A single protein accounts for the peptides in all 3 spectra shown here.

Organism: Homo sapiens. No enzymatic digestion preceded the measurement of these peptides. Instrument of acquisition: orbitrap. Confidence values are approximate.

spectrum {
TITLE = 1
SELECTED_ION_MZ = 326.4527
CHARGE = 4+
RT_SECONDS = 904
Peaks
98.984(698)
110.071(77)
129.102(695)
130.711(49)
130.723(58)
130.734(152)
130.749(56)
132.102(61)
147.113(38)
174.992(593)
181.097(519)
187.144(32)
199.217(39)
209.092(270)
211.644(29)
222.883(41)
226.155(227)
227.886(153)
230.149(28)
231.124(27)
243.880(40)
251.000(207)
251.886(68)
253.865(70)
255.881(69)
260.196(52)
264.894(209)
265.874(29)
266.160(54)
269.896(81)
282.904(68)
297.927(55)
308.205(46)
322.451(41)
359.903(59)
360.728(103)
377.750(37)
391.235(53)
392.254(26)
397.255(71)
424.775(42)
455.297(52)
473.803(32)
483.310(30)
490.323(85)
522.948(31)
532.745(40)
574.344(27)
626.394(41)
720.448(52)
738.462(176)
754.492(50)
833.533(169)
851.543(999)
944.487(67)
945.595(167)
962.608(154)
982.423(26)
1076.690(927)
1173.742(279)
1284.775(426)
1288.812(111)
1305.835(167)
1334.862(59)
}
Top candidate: EPPKPKTKHKL
How sure: very high
Matched peaks:
| m/z | ion |
|---|---|
| 110.071 | imm(H) |
| 132.102 | y1 |
| 209.092 | b2-H2O |
| 260.196 | y2 |
| 377.750 | y6²⁺ |
| 391.235 | b10³⁺ |
| 397.255 | y3 |
| 455.297 | int KPKT |
| 490.323 | y8²⁺ |
| 626.394 | y5 |
| 720.448 | int PKTKHK |
| 754.492 | y6 |
| 833.533 | y7-H2O |
| 851.543 | y7 |
| 962.608 | y8-NH3 |
| 1076.690 | y9 |
| 1173.742 | y10 |

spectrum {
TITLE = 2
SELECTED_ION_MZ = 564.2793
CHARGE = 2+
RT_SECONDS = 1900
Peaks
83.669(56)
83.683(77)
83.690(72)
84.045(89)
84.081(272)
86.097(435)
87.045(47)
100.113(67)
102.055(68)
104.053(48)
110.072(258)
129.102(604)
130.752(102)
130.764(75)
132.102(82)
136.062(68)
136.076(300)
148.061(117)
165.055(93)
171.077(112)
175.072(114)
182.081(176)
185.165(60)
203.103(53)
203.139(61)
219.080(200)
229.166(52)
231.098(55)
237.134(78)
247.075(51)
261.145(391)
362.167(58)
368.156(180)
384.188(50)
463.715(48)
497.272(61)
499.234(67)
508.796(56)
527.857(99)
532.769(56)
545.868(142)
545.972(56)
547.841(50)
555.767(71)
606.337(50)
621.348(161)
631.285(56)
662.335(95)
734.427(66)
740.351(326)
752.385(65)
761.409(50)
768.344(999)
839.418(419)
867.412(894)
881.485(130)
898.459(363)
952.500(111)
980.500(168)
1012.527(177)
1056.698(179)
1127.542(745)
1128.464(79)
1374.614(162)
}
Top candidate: DMKQQHVIE
How sure: very high
Matched peaks:
| m/z | ion |
|---|---|
| 84.045 | imm(E-H2O) |
| 84.081 | imm(K-NH3) |
| 86.097 | imm(L/I) |
| 102.055 | imm(E) |
| 104.053 | imm(M) |
| 110.072 | imm(H) |
| 148.061 | y1 |
| 219.080 | a2 |
| 247.075 | b2 |
| 261.145 | y2 |
| 497.272 | y4 |
| 555.767 | parent-NH3²⁺ |
| 631.285 | b5 |
| 740.351 | a6 |
| 768.344 | b6 |
| 839.418 | a7 |
| 867.412 | b7 |
| 881.485 | y7 |
| 952.500 | a8 |
| 980.500 | b8 |
| 1012.527 | y8 |

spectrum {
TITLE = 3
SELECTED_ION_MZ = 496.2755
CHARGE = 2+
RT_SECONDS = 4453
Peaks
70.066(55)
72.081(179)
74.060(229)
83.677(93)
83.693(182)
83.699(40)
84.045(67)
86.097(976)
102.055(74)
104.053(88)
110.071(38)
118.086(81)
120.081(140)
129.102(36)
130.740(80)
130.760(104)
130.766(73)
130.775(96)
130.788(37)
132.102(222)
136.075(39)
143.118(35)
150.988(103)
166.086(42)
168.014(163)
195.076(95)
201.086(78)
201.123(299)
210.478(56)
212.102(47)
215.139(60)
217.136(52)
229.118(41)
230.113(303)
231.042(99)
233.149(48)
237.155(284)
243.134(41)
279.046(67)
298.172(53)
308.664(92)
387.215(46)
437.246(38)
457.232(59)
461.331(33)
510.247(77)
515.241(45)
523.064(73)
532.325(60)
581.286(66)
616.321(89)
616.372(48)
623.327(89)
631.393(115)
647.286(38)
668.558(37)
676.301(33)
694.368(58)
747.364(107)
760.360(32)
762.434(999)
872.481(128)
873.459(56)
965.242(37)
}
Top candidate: TQMVRMIL
How sure: very high
Matched peaks:
| m/z | ion |
|---|---|
| 72.081 | imm(V) |
| 74.060 | a1 |
| 84.045 | imm(Q-NH3) |
| 86.097 | imm(L/I) |
| 104.053 | imm(M) |
| 132.102 | y1 |
| 212.102 | b2-H2O |
| 230.113 | b2 |
| 308.664 | b5²⁺ |
| 387.215 | int MVR |
| 532.325 | y4 |
| 616.321 | b5 |
| 631.393 | y5 |
| 747.364 | b6 |
| 762.434 | y6 |
| 873.459 | y7-NH3 |

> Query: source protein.
T-complex protein 1 subunit epsilon (CCT5, P48643).

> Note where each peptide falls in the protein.
EPPKPKTKHKL (256-266), DMKQQHVIE (500-508), TQMVRMIL (521-528).

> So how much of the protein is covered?
Of the 541 residues in the protein, the peptides cover 28, or 5%.